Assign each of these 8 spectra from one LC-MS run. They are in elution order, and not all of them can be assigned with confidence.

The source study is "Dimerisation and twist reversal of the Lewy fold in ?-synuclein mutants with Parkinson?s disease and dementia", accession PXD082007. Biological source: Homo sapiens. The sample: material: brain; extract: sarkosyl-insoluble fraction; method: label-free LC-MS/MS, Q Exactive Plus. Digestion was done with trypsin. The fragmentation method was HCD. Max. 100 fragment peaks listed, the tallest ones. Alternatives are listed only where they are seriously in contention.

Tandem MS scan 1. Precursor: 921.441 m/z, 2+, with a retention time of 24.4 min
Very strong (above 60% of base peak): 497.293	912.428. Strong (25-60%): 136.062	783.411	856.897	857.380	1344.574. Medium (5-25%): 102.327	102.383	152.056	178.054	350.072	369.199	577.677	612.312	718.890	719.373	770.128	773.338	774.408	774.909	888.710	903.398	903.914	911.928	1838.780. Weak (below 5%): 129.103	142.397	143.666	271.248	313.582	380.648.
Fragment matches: y4+ 497.293, y5+ 612.312, y13++ 718.890, y14++ 783.411, b12+ 1344.574, y1-H2O+ 129.103, y14-H2O++ 774.408, y14-NH3++ 774.909, precursor-H2O++ 911.928, precursor-NH3++ 912.428
Best candidate: C[Carbamidomethyl]DEPILSNRSGDHRGK at M+1 (confidence 0.90)
Protein match: Phosphatidylethanolamine-binding protein 1 (PEBP1, P30086); Protein's organism: Homo sapiens

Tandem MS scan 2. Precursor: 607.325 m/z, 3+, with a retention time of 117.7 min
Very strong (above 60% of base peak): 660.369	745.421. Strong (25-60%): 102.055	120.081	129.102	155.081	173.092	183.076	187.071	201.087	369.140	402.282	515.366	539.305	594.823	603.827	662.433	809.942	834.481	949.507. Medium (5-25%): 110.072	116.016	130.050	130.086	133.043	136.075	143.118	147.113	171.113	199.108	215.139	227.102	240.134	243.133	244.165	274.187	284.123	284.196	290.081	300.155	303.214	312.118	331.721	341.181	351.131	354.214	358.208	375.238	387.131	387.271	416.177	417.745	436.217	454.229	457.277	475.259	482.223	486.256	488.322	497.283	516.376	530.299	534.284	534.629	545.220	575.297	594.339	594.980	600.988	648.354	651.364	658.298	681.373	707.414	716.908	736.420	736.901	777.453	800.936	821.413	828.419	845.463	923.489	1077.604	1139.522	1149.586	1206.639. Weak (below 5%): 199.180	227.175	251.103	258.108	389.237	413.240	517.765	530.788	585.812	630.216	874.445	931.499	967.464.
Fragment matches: y1+ 147.113, y2+ 303.214, y3+ 402.282, y4+ 515.366, y5+ 662.433, y5++ 331.721, y6+ 777.453, y6++ 389.237, y7+ 834.481, y7++ 417.745, y8+ 949.507, y8++ 475.259, y9+ 1077.604, y9++ 539.305, y10+ 1206.639, y10++ 603.827, y11++ 660.369, y12++ 716.908, y13++ 745.421, y13+++ 497.283, y14++ 809.942, y15++ 845.463, b2+ 201.087, y1-H2O+ 129.102, y1-NH3+ 130.086, y8-H2O+ 931.499, y9-H2O++ 530.299, y9-NH3++ 530.788, y10-H2O++ 594.823, y11-H2O++ 651.364, y13-H2O++ 736.420, y13-NH3++ 736.901, y14-H2O++ 800.936, b2-H2O+ 183.076, b3-H2O+ 312.118, b4-H2O+ 369.140, b5-H2O+ 482.223, b9-H2O+ 967.464, b11-H2O+ 1139.522, b15-NH3++ 828.419, a1+ 102.055, a2+ 173.092, precursor-H2O+++ 600.988, int(GL-CO) 143.118, int(GL) 171.113, int(EG) 187.071, int(LL-CO) 199.180, int(LE-CO) 215.139, int(LL) 227.175, int(LE) 243.133, int(AEG) 258.108, int(GLL) 284.196, int(EGL) 300.155, int(EGLL) 413.240, int(KDGD) 416.177, int(LEKD) 486.256, Imm-F 120.081
Best candidate: EAEGLLEKDGDFLVRK at M+1 (confidence 0.99)
Protein match: SHC-transforming protein 3 (SHC3, Q92529); Protein's organism: Homo sapiens

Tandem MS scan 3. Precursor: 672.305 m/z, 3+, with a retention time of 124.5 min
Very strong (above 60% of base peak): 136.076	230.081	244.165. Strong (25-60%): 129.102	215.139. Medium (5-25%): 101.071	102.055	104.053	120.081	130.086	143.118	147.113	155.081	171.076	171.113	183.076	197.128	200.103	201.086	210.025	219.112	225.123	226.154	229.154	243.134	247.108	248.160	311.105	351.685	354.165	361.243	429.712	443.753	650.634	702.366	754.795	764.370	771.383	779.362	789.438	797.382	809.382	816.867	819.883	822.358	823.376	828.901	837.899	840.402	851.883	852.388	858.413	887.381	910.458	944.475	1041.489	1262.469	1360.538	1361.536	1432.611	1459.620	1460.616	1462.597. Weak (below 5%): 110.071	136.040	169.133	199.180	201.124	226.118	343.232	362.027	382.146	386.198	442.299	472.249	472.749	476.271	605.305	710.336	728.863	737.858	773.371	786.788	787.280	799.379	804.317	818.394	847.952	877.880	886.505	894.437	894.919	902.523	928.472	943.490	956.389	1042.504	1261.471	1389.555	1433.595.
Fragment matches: y1+ 147.113, y2+ 248.160, y3+ 361.243, y4+ 476.271, y6+ 702.366, y6++ 351.685, y8+ 956.389, b2+ 243.134, b8+ 928.472, y1-H2O+ 129.102, y1-NH3+ 130.086, y3-H2O+ 343.232, y7-H3PO4+ 771.383, y7-H3PO4++ 386.198, y8-H3PO4+ 858.413, y8-H3PO4++ 429.712, y13-H3PO4++ 737.858, y15-H3PO4++ 837.899, y15-H2O++ 877.880, y16-H3PO4++ 894.437, b2-H2O+ 225.123, b3-H2O+ 354.165, b7-H2O+ 797.382, b8-H2O+ 910.458, a1+ 102.055, a2+ 215.139, Imm-M 104.053
Best candidate: ELEAERSLMSS[Phospho]PEDLTK (confidence 0.95)
Protein match: Microtubule-associated protein 1B (MAP1B, P46821); Protein's organism: Homo sapiens

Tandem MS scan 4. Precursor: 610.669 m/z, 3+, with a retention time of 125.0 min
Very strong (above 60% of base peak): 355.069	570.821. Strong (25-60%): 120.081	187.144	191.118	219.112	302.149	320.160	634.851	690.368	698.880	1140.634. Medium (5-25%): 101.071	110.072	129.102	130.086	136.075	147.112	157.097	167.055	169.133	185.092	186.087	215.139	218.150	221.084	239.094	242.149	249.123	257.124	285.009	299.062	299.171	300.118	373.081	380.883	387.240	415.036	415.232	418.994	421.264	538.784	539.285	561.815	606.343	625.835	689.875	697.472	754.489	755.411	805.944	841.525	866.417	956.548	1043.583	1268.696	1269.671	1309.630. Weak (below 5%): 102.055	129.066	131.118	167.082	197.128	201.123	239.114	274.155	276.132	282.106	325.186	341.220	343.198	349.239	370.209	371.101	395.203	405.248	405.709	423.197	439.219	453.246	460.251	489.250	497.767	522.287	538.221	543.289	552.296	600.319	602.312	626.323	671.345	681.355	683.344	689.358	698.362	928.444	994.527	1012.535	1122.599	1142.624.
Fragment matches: y1+ 147.112, y2+ 218.150, y6+ 697.472, y6++ 349.239, y7+ 754.489, y8+ 841.525, y8++ 421.264, y9+ 956.548, y10+ 1043.583, y11+ 1140.634, y11++ 570.821, y12++ 606.343, y13+ 1268.696, y13++ 634.851, y14++ 698.880, y16++ 805.944, b2+ 219.112, b3+ 320.160, b7+ 689.358, y1-H2O+ 129.102, y1-NH3+ 130.086, y2-NH3+ 201.123, y11-H2O++ 561.815, y14-H2O++ 689.875, y14-NH3++ 690.368, b3-H2O+ 302.149, b4-H2O+ 415.232, b5-H2O+ 543.289, b6-H2O+ 600.319, b7-H2O+ 671.345, a2+ 191.118, int(GA) 129.066, int(PS-CO) 157.097, int(PS-H2O) 167.082, int(PS) 185.092, int(QG) 186.087, int(TI-CO) 187.144, int(TI-H2O) 197.128, int(TI) 215.139, int(IQ) 242.149, int(FT) 249.123, int(QGA) 257.124, int(PSD-H2O) 282.106, int(IQG) 299.171, int(PSD) 300.118, int(TIQ-H2O) 325.186, int(TIQ) 343.198, int(IQGA) 370.209, Imm-Q 101.071, Imm-F 120.081
Best candidate: AFTIQGAPSDSGPLRIAK at M+1 (confidence 0.99)
Protein match: Amphiphysin (AMPH, P49418); Protein's organism: Homo sapiens

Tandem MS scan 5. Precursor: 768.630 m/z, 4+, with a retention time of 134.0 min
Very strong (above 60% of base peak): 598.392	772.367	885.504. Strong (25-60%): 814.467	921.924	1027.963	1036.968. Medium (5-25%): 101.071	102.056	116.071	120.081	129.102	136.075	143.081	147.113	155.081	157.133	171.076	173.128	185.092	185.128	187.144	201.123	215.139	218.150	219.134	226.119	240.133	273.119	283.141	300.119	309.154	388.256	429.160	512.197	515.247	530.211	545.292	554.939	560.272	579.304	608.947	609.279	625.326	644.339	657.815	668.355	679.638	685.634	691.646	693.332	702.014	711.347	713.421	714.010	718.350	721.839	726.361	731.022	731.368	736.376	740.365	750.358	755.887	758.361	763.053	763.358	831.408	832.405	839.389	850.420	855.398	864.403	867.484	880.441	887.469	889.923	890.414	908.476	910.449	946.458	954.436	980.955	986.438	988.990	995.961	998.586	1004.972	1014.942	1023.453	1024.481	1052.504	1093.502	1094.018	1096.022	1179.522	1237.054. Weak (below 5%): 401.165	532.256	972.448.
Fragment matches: y1+ 147.113, y2+ 218.150, y4+ 388.256, y6+ 598.392, y7+ 713.421, y8+ 814.467, y9+ 885.504, y10+ 998.586, b13++ 657.815, b14++ 693.332, b15++ 721.839, b16++ 772.367, b16+++ 515.247, b18++ 864.403, b19++ 921.924, b20++ 986.438, b21++ 1036.968, b21+++ 691.646, b22++ 1093.502, b25++ 1237.054, y1-H2O+ 129.102, y2-NH3+ 201.123, y9-H2O+ 867.484, y15-NH3++ 755.887, b16-H2O++ 763.358, b18-H2O++ 855.398, b21-H2O++ 1027.963, int(P[Oxidation]G-CO) 143.081, int(GP) 155.081, int(LA-CO) 157.133, int(P[Oxidation]G) 171.076, int(PS) 185.092, int(LA) 185.128, int(TL-CO) 187.144, int(TL) 215.139, int(PSD) 300.119, int(TPSD) 401.165, int(PSDE) 429.160, int(PSDET) 530.211, Imm-E 102.056
Best candidate: GRMGPP[Oxidation]GRDSSSLAGTPSDETLATDPLGLAK at M+1 (confidence 0.55); or GRM[Oxidation]GPPGRDSSSLAGTPSDETLATDPLGLAK at M+1 (confidence 0.35); or GRMGP[Oxidation]PGRDSSSLAGTPSDETLATDPLGLAK at M+1 (confidence 0.05)
Same sequence; the site is what is uncertain.
Protein match: Liprin-alpha-3 (PPFIA3, O75145); Protein's organism: Homo sapiens

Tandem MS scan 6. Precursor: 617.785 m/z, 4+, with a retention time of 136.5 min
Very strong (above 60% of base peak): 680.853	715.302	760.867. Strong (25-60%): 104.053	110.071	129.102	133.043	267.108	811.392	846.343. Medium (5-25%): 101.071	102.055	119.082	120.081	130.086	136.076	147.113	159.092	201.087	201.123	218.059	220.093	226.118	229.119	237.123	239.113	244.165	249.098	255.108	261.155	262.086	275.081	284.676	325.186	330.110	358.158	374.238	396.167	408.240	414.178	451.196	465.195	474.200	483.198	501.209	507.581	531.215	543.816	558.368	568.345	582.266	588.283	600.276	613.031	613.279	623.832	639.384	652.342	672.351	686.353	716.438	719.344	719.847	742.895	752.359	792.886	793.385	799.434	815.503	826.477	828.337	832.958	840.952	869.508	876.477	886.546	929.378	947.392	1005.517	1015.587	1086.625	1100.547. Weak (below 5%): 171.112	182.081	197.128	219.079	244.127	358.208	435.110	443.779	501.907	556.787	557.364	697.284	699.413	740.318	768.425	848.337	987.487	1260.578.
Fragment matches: y1+ 147.113, y2+ 261.155, y3+ 374.238, y6+ 716.438, y7+ 815.503, y8+ 886.546, y8++ 443.779, y9+ 1015.587, y10+ 1086.625, y10++ 543.816, y11++ 623.832, y12++ 652.342, y13++ 680.853, y14++ 760.867, y14+++ 507.581, y15++ 811.392, b2+ 267.108, b3+ 414.178, b4+ 501.209, b5+ 600.276, b6+ 715.302, b6++ 358.158, b7+ 846.343, b8+ 947.392, b8++ 474.200, y1-H2O+ 129.102, y1-NH3+ 130.086, y2-NH3+ 244.127, y6-NH3+ 699.413, y14-NH3++ 752.359, b2-H2O+ 249.098, b3-H2O+ 396.167, b4-H2O+ 483.198, b5-H2O+ 582.266, b7-H2O+ 828.337, b8-H2O+ 929.378, b8-H2O++ 465.195, a2+ 239.113, precursor-H2O++++ 613.031, precursor-NH3++++ 613.279, int(AV) 171.112, int(AE) 201.087, int(C[Carbamidomethyl]G) 218.059, int(TC[Carbamidomethyl]) 262.086, int(C[Carbamidomethyl]GG) 275.081, int(C[Carbamidomethyl]GGC[Carbamidomethyl]) 435.110, Imm-E 102.055, Imm-M 104.053, Imm-H 110.071, Imm-F 120.081, Imm-C(cam) 133.043
Best candidate: HEFSVDMTC[Carbamidomethyl]GGC[Carbamidomethyl]AEAVSRVLNK at M+1 (confidence 0.99)
Protein match: Copper transport protein ATOX1 (ATOX1, O00244); Protein's organism: Homo sapiens

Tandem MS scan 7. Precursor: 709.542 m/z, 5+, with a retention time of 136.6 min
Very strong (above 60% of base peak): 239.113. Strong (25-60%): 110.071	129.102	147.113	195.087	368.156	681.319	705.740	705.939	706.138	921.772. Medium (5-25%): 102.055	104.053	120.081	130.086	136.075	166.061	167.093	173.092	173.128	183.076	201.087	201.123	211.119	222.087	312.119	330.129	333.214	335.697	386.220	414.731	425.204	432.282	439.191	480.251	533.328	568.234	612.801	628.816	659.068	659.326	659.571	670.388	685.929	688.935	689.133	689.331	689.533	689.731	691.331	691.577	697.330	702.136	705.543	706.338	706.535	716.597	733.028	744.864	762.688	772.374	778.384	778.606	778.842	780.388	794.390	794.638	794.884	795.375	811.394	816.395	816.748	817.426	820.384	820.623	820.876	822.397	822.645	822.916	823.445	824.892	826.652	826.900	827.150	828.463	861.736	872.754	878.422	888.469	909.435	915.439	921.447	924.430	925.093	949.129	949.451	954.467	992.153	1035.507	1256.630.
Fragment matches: y1+ 147.113, y3+ 333.214, y4+ 432.282, y5+ 533.328, y6+ 670.388, y6++ 335.697, y7++ 386.220, y8+ 828.463, y8++ 414.731, y9++ 480.251, y12+ 1256.630, y12++ 628.816, y20+++ 778.384, y21+++ 816.395, y23+++ 878.422, y24+++ 921.447, y25+++ 954.467, y26+++ 992.153, y30^5 688.935, b2+ 239.113, b3+ 368.156, b4+ 439.191, b5+ 568.234, b6+ 681.319, b7+ 780.388, b8+ 909.435, b19+++ 762.688, b22+++ 861.736, b24+++ 924.430, y1-H2O+ 129.102, y1-NH3+ 130.086, a2+ 211.119, precursor-H2O^5 705.543, precursor-NH3^5 705.740, int(EA-CO) 173.092, int(TV-CO) 173.128, int(EA-H2O) 183.076, int(EA) 201.087, int(TV) 201.123, int(EAE-H2O) 312.119, int(EAE) 330.129, Imm-E 102.055, Imm-M 104.053, Imm-H 110.071, Imm-F 120.081, Imm-Y 136.075, y30^5 iso1 689.133, y30^5 iso2 689.331, y30^5 iso3 689.533, precursor-NH3^5 iso1 705.939, precursor-NH3^5 iso2 706.138, precursor-NH3^5 iso3 706.338
Best candidate: THEAEIVEGENHTYC[Carbamidomethyl]IRFVPAEMGTHTVSVK at M+2 (confidence 0.95)
Protein match: Filamin-A (FLNA, P21333); Protein's organism: Homo sapiens

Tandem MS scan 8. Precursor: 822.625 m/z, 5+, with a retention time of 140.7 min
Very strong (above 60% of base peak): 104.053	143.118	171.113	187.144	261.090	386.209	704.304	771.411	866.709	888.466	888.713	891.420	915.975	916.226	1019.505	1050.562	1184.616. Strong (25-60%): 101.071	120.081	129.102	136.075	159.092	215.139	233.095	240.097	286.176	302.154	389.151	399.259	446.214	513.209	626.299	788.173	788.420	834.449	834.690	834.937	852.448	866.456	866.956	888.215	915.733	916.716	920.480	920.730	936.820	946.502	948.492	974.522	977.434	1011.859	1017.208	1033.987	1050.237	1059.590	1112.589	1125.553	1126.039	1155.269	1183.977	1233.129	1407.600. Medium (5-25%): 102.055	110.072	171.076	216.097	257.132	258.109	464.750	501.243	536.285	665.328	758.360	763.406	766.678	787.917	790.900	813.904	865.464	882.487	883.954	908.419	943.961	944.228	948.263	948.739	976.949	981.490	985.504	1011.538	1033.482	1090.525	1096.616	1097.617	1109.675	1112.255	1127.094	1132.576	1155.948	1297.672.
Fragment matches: y6+ 771.411, y6++ 386.209, y20++ 1127.094, y21++ 1184.616, y22++ 1233.129, y25+++ 936.820, y26+++ 974.522, y27+++ 1017.208, y28+++ 1050.237, y29+++ 1112.255, b2+ 171.113, b3+ 302.154, y1-H2O+ 129.102, y10-H2O+ 1125.553, b15-NH3++ 813.904, a2+ 143.118, int(SGA) 216.097, int(MEQ) 389.151, int(VVTV) 399.259, Imm-Q 101.071, Imm-E 102.055, Imm-M 104.053, Imm-W 159.092, y29+++ iso1 1112.589
Best candidate: AVMEQSGAWVQLSQKPDGINLQERVVTVSGEPEQNRK at M+1 (confidence 0.85)
Protein match: RNA-binding protein Nova-1 (NOVA1, P51513); Protein's organism: Homo sapiens